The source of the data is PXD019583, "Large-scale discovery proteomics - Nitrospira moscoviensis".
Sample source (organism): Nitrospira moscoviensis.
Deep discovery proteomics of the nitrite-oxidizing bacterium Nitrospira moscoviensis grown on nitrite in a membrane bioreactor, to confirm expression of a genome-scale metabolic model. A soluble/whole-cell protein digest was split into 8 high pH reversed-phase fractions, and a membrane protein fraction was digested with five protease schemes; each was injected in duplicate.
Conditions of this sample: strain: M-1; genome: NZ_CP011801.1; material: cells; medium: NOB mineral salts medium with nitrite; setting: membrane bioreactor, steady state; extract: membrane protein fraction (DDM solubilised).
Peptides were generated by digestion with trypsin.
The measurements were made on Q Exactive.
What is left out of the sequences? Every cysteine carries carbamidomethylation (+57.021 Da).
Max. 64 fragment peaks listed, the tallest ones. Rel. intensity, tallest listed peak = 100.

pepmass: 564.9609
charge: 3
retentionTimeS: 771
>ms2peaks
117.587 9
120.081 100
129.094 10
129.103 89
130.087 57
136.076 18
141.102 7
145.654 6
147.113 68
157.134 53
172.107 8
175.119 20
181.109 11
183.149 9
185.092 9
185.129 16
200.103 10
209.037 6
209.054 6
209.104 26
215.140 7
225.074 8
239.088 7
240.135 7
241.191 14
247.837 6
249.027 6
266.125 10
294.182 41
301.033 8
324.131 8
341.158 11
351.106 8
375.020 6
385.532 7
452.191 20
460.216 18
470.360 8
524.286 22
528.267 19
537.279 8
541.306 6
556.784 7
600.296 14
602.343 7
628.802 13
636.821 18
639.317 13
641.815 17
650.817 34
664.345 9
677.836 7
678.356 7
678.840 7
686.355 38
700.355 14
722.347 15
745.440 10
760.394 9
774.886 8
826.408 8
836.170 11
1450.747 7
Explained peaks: 120.081 (immonium F); 129.103 (y1-H2O); 130.087 (y1-NH3); 147.113 (y1); 294.182 (y2); 460.216 (b4); 528.267 (b9++); 600.296 (b11++); 641.815 (b12-H2O++); 650.817 (b12++); 700.355 (b13++)
Likeliest peptide: RSSEIRNPDGSTVFK
Reliability: 0.99
Theoretical neutral mass: 1691.8591 Da
Intensity explained: 44%
Backbone bonds with an ion: 6 of 14
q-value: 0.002
Taxon: Nitrospira moscoviensis
Observed mass: 1691.861 Da